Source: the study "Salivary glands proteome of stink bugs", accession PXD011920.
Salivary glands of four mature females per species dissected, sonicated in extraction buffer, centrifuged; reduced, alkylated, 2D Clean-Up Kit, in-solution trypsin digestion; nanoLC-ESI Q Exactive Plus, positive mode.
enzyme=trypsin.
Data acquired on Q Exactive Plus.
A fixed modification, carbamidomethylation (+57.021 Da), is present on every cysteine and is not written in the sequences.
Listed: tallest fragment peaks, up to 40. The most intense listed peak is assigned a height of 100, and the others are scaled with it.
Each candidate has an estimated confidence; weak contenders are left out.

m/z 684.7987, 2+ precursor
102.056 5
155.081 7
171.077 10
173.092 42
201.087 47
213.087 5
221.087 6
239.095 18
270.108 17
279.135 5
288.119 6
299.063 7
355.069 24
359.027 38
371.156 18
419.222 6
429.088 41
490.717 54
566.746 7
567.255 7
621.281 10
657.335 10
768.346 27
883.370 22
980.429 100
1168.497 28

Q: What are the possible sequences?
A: AESTPDFSDSQGK (prob. 0.99)

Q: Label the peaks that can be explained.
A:
102.06  imm E
173.09  a_2
201.09  b_2
213.09  PD internal
270.11  b_3-H2O
288.12  b_3
371.16  b_4-H2O
419.22  y_4
490.72  y_9^2
621.28  y_6
768.35  y_7
883.37  y_8
980.43  y_9
1168.50  y_11

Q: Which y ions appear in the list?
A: y4, y6, y7, y8, y9 and y11.

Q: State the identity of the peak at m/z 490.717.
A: The m/z 490.717 peak is y_9^2, meaning the last 9 residues (PDFSDSQGK), charge 2+.